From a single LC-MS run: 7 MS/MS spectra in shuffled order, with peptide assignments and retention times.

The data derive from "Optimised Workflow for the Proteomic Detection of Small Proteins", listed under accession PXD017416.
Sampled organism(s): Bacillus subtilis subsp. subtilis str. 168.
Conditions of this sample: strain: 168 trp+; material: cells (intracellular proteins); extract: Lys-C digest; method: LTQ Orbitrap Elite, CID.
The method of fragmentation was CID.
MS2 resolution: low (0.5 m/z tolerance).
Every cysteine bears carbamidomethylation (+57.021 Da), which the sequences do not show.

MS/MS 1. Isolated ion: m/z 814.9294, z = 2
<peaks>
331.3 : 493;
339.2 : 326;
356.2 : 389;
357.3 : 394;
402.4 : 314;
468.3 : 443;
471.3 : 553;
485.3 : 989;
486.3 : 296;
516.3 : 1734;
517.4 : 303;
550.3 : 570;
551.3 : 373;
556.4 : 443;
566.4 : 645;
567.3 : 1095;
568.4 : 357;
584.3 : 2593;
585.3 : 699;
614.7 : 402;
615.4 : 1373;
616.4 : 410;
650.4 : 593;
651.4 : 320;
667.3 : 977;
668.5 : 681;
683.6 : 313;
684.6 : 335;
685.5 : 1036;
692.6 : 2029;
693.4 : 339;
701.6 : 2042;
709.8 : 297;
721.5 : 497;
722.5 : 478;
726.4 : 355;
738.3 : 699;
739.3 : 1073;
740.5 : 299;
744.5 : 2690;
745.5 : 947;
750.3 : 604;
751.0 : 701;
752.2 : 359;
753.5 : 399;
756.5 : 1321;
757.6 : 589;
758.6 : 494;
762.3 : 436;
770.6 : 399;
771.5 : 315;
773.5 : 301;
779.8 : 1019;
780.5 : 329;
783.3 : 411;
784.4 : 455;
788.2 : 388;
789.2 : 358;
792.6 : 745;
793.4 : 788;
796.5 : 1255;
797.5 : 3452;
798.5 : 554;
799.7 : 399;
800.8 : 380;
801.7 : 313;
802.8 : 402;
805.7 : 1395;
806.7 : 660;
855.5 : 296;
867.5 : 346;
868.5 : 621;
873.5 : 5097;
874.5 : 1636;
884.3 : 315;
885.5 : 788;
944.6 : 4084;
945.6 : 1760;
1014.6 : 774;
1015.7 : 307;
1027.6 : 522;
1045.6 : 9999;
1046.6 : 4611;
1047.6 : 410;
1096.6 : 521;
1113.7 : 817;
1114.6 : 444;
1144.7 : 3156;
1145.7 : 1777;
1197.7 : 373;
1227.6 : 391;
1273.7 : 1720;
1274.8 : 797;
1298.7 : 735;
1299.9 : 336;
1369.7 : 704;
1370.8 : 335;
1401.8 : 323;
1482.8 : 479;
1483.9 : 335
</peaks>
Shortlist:
  LNQEVTAEEVNAALK | very high
Matched peaks: 331.3 -> y3 +ALK; 402.4 -> y4 +A; 516.3 -> y5 +N; 615.4 -> y6 +V; 744.5 -> y7 +E; 873.5 -> y8 +E; 944.6 -> y9 +A; 1045.6 -> y10 +T; 1144.7 -> y11 +V; 1273.7 -> y12 +E; 1401.8 -> y13 +Q; 701.6 -> y13++; 356.2 -> b3 +LNQ; 485.3 -> b4 +E; 584.3 -> b5 +V; 685.5 -> b6 +T; 756.5 -> b7 +A; 885.5 -> b8 +E; 1014.6 -> b9 +E; 1113.7 -> b10 +V; 1227.6 -> b11 +N; 1298.7 -> b12 +A; 1369.7 -> b13 +A; 1482.8 -> b14 +L; 726.4 -> y7-H2O; 855.5 -> y8-H2O; 1027.6 -> y10-H2O; 339.2 -> b3-NH3; 468.3 -> b4-NH3; 566.4 -> b5-H2O; 567.3 -> b5-NH3; 667.3 -> b6-H2O; 739.3 -> b7-NH3; 867.5 -> b8-H2O; 868.5 -> b8-NH3; 1096.6 -> b10-NH3; 556.4 -> a5; 486.3 -> b4 M+1; 517.4 -> y5 M+1; 568.4 -> b5-NH3 M+1; 585.3 -> b5 M+1; 616.4 -> y6 M+1; 740.5 -> b7-NH3 M+1; 745.5 -> y7 M+1; 757.6 -> b7 M+1; 874.5 -> y8 M+1; 945.6 -> y9 M+1; 1015.7 -> b9 M+1; 1046.6 -> y10 M+1; 1114.6 -> b10 M+1; 1145.7 -> y11 M+1; 1274.8 -> y12 M+1; 1299.9 -> b12 M+1; 1370.8 -> b13 M+1; 1483.9 -> b14 M+1
tR = 32.6 min

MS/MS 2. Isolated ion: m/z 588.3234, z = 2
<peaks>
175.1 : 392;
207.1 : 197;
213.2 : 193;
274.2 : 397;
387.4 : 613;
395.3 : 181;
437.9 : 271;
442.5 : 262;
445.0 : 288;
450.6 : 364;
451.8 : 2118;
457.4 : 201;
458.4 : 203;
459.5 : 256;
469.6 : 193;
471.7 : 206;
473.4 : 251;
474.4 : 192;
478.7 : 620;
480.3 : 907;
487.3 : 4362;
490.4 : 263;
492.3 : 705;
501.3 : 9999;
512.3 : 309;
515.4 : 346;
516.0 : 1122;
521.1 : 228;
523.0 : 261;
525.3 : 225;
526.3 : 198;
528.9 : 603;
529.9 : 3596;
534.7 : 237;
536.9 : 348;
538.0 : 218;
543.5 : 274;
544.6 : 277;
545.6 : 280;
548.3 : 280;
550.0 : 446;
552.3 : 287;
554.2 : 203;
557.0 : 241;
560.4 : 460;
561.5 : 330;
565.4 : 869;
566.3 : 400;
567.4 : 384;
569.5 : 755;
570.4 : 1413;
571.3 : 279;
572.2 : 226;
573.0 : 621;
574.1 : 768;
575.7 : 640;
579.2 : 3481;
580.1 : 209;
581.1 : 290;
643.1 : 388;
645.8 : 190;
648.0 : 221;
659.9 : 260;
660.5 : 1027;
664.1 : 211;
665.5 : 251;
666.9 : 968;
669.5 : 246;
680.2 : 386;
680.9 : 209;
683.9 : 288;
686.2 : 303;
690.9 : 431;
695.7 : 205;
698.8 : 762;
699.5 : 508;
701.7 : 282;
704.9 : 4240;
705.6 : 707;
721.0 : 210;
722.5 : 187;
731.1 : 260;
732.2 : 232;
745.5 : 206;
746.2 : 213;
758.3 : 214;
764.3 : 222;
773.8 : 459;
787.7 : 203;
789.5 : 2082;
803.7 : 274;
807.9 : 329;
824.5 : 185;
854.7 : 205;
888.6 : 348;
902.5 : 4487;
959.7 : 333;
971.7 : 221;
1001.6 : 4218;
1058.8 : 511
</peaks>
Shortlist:
  GFERGLELVGV | very high
Matched peaks: 387.4 -> y4; 971.7 -> y9; 490.4 -> b4; 660.5 -> b6 +GL; 789.5 -> b7 +E; 902.5 -> b8 +L; 451.8 -> b8++; 1001.6 -> b9 +V; 501.3 -> b9++; 529.9 -> b10++ +G; 473.4 -> b4-NH3; 579.2 -> precursor-H2O++
tR = 45.6 min

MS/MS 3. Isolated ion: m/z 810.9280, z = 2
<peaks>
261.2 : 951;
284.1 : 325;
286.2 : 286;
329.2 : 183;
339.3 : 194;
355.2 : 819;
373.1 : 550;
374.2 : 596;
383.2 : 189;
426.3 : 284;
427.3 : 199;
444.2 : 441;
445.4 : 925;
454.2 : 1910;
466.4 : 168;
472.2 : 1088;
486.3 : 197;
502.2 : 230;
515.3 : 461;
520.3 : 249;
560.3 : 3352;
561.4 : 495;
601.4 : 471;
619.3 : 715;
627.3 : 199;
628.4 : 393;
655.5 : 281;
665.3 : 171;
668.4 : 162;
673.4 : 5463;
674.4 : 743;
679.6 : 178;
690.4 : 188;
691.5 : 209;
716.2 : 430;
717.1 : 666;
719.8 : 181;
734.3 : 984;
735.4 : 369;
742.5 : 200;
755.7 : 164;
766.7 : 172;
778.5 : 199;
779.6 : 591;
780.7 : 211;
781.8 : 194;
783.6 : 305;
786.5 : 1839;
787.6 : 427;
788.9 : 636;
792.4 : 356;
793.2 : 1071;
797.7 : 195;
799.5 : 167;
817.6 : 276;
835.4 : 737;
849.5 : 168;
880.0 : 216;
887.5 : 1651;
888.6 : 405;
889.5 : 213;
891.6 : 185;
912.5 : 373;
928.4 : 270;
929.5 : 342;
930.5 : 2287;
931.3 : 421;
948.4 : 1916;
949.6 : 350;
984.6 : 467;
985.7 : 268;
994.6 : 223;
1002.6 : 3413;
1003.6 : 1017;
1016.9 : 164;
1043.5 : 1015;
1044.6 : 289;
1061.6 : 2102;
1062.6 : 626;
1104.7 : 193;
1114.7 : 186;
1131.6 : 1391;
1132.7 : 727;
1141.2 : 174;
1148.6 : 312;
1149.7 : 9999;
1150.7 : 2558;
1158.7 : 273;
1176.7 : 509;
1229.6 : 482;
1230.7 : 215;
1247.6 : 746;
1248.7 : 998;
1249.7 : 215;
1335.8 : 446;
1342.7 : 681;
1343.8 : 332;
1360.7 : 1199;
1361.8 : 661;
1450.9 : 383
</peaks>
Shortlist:
  AVDSVFDTILDALKN | very high
Matched peaks: 261.2 -> y2 +KN; 374.2 -> y3 +L; 445.4 -> y4 +A; 560.3 -> y5 +D; 673.4 -> y6 +L; 786.5 -> y7 +I; 887.5 -> y8 +T; 1002.6 -> y9 +D; 1149.7 -> y10 +F; 1248.7 -> y11 +V; 1335.8 -> y12 +S; 1450.9 -> y13 +D; 286.2 -> b3 +AVD; 373.1 -> b4 +S; 472.2 -> b5 +V; 619.3 -> b6 +F; 734.3 -> b7 +D; 835.4 -> b8 +T; 948.4 -> b9 +I; 1061.6 -> b10 +L; 1176.7 -> b11 +D; 1247.6 -> b12 +A; 1360.7 -> b13 +L; 655.5 -> y6-H2O; 984.6 -> y9-H2O; 1131.6 -> y10-H2O; 355.2 -> b4-H2O; 454.2 -> b5-H2O; 601.4 -> b6-H2O; 930.5 -> b9-H2O; 1043.5 -> b10-H2O; 1158.7 -> b11-H2O; 1229.6 -> b12-H2O; 1342.7 -> b13-H2O; 1148.6 -> a11; 561.4 -> y5 M+1; 674.4 -> y6 M+1; 735.4 -> b7 M+1; 787.6 -> y7 M+1; 888.6 -> y8 M+1; 931.3 -> b9-H2O M+1; 949.6 -> b9 M+1; 985.7 -> y9-H2O M+1; 1003.6 -> y9 M+1; 1044.6 -> b10-H2O M+1; 1062.6 -> b10 M+1; 1132.7 -> y10-H2O M+1; 1150.7 -> y10 M+1; 1249.7 -> y11 M+1; 1343.8 -> b13-H2O M+1; 1361.8 -> b13 M+1
tR = 73.0 min

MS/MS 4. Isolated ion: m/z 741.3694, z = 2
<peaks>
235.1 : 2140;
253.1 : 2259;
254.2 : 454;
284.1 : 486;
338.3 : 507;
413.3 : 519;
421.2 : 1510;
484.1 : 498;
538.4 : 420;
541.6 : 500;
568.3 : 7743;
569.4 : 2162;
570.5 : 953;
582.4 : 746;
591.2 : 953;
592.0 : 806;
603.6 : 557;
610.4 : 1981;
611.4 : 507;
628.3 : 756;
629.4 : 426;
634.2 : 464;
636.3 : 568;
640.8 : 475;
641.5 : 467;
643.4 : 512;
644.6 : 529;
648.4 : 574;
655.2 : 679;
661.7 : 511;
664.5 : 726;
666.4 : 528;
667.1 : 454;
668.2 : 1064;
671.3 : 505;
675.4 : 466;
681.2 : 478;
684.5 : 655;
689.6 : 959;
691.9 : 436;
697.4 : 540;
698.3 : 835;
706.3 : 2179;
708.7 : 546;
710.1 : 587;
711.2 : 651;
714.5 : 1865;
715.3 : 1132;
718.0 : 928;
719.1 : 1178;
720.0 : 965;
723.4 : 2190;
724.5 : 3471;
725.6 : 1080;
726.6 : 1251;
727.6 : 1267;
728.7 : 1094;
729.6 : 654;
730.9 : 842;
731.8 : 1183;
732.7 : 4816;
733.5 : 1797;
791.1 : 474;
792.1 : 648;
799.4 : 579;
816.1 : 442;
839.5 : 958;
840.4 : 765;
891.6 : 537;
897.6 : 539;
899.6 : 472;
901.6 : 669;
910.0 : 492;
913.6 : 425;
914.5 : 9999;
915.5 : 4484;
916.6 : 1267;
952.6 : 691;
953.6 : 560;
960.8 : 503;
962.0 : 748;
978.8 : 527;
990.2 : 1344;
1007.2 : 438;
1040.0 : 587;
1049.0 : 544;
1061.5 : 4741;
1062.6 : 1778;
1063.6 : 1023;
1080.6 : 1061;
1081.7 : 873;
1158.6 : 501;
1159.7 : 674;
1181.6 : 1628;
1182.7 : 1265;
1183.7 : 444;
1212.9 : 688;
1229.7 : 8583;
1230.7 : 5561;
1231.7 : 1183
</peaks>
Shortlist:
  NWTQIRDFPAPH | very high
Matched peaks: 253.1 -> y2 +PH; 421.2 -> y4 +PA; 568.3 -> y5 +F; 839.5 -> y7 +RD; 952.6 -> y8 +I; 1080.6 -> y9 +Q; 1181.6 -> y10 +T; 643.4 -> b5; 799.4 -> b6 +R; 914.5 -> b7 +D; 1061.5 -> b8 +F; 1158.6 -> b9 +P; 1229.7 -> b10 +A; 235.1 -> y2-H2O; 284.1 -> b2-NH3; 732.7 -> precursor-H2O++; 569.4 -> y5 M+1; 915.5 -> b7 M+1; 1081.7 -> y9 M+1; 1182.7 -> y10 M+1; 1230.7 -> b10 M+1
tR = 32.8 min

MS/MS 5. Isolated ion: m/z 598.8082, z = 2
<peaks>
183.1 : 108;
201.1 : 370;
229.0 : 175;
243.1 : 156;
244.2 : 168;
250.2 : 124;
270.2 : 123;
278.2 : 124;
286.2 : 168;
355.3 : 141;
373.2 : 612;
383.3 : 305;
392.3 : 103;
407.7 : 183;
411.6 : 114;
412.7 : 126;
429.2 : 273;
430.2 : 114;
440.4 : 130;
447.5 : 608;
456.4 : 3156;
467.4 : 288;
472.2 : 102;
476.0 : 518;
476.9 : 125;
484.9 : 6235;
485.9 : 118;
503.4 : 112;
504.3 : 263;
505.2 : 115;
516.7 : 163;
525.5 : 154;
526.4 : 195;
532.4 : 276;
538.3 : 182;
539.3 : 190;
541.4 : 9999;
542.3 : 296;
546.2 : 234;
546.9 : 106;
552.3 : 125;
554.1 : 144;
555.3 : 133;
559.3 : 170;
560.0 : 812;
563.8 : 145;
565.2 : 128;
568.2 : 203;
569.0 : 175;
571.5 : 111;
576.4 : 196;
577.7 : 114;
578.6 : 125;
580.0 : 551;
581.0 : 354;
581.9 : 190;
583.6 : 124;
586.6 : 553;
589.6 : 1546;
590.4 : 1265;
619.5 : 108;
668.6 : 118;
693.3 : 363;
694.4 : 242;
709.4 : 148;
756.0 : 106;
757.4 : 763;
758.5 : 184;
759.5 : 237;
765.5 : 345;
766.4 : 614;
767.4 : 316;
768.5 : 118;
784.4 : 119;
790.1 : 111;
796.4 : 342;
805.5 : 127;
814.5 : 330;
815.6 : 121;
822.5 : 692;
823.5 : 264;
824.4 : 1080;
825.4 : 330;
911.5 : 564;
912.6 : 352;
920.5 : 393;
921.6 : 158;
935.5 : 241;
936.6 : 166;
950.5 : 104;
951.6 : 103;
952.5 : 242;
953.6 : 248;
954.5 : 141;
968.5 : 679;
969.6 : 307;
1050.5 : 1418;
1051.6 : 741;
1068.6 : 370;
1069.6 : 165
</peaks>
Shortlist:
  DLGPGPRMPEK | very high
Matched peaks: 373.2 -> y3 +PEK; 504.3 -> y4 +M; 757.4 -> y6 +PR; 814.5 -> y7 +G; 911.5 -> y8 +P; 456.4 -> y8++; 968.5 -> y9 +G; 484.9 -> y9++; 541.4 -> y10++ +L; 383.3 -> b4; 693.3 -> b7 +GPR; 824.4 -> b8 +M; 1050.5 -> b10 +PE; 201.1 -> a2; 589.6 -> precursor-H2O++; 505.2 -> y4 M+1; 758.5 -> y6 M+1; 815.6 -> y7 M+1; 825.4 -> b8 M+1; 912.6 -> y8 M+1; 969.6 -> y9 M+1; 1051.6 -> b10 M+1
tR = 20.4 min

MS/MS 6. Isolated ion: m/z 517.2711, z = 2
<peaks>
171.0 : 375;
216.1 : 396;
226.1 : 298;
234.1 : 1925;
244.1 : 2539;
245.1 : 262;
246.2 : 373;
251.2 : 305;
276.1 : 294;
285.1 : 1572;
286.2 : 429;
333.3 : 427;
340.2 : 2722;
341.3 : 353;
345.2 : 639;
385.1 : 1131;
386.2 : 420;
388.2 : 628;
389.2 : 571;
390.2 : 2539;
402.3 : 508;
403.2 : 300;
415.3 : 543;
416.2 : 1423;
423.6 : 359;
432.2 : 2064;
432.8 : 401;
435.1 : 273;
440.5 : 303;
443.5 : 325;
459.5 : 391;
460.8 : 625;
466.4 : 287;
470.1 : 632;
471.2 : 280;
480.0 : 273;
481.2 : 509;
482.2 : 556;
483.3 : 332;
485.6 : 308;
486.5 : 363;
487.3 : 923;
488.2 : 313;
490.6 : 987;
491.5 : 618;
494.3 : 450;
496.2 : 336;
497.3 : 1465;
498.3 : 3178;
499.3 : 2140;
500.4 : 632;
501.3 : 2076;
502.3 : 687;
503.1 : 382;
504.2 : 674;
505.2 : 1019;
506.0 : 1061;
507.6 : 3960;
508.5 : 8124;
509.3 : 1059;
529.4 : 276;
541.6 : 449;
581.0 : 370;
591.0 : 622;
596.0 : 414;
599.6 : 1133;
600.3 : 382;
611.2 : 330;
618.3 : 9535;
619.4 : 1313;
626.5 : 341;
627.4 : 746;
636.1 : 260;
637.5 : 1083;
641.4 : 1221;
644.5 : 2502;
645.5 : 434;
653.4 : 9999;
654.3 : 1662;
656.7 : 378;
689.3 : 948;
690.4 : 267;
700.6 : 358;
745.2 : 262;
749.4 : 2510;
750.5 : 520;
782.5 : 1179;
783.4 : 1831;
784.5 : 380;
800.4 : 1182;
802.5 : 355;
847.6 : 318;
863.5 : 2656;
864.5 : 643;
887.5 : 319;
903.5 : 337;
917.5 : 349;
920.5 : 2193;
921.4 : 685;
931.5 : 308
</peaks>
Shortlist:
  LGNMVEGVSK | very high
Matched peaks: 234.1 -> y2 +SK; 333.3 -> y3 +V; 390.2 -> y4 +G; 618.3 -> y6 +VE; 749.4 -> y7 +M; 863.5 -> y8 +N; 432.2 -> y8++; 920.5 -> y9 +G; 171.0 -> b2 +LG; 285.1 -> b3 +N; 416.2 -> b4 +M; 800.4 -> b8; 887.5 -> b9 +S; 497.3 -> b5-H2O; 498.3 -> b5-NH3; 782.5 -> b8-H2O; 783.4 -> b8-NH3; 388.2 -> a4; 487.3 -> a5; 508.5 -> precursor-H2O++; 619.4 -> y6 M+1; 750.5 -> y7 M+1; 784.5 -> b8-NH3 M+1; 864.5 -> y8 M+1; 921.4 -> y9 M+1
tR = 20.9 min

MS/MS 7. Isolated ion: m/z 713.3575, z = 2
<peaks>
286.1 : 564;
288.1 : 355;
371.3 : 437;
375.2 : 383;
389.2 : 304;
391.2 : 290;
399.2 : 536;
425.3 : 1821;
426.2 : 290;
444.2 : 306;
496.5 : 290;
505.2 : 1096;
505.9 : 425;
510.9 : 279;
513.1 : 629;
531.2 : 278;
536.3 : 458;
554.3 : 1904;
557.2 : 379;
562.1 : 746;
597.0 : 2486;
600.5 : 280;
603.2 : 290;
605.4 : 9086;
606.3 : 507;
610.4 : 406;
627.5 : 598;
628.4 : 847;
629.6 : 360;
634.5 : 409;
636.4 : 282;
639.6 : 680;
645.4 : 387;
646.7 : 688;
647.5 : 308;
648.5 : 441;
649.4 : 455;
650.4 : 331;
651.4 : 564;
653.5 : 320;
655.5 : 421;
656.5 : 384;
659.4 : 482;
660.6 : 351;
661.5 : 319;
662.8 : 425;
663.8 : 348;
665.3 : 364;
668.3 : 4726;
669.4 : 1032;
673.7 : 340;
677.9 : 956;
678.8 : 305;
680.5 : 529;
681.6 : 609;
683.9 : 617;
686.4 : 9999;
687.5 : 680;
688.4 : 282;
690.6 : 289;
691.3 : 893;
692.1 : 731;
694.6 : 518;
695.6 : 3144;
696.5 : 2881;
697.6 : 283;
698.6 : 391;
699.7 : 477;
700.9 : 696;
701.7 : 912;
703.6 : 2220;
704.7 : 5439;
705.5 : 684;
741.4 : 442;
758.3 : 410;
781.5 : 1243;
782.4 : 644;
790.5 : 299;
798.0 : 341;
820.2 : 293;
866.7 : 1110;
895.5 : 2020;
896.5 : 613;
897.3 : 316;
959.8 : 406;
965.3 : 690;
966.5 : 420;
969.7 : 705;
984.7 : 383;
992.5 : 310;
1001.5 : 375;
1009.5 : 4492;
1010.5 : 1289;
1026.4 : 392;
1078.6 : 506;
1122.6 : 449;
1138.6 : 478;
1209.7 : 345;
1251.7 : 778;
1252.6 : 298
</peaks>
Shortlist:
  TDSINNLNEHLR | very high
Matched peaks: 288.1 -> y2 +LR; 425.3 -> y3 +H; 554.3 -> y4 +E; 668.3 -> y5 +N; 781.5 -> y6 +L; 895.5 -> y7 +N; 1009.5 -> y8 +N; 505.2 -> y8++; 1122.6 -> y9 +I; 1209.7 -> y10 +S; 605.4 -> y10++; 531.2 -> b5; 645.4 -> b6 +N; 758.3 -> b7 +L; 1001.5 -> b9 +NE; 1138.6 -> b10 +H; 1251.7 -> b11 +L; 536.3 -> y4-H2O; 992.5 -> y8-NH3; 286.1 -> b3-H2O; 399.2 -> b4-H2O; 628.4 -> b6-NH3; 741.4 -> b7-NH3; 389.2 -> a4; 704.7 -> precursor-H2O++; 426.2 -> y3 M+1; 669.4 -> y5 M+1; 782.4 -> y6 M+1; 896.5 -> y7 M+1; 1010.5 -> y8 M+1; 1252.6 -> b11 M+1
tR = 22.1 min